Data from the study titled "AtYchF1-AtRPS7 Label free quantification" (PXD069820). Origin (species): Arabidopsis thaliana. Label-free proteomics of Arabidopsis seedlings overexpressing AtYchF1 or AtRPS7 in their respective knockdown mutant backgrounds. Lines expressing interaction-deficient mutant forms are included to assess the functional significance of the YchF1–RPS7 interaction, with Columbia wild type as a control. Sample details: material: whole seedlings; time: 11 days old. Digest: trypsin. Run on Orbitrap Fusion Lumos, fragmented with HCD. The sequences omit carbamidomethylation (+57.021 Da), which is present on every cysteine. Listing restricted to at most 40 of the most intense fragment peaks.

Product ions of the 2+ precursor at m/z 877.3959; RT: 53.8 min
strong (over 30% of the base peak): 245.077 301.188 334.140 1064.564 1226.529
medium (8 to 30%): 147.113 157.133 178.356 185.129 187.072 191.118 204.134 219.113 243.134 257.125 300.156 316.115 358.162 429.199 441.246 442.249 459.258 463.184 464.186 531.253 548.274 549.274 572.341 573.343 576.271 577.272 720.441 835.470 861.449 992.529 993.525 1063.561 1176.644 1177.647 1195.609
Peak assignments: y10 1226.529; b2 185.129; b3 300.156; a2 157.133
Sequences that fit:
1. AIDLDPNCAEFFADR [low, 60%]
Neutral mass: 1752.777 Da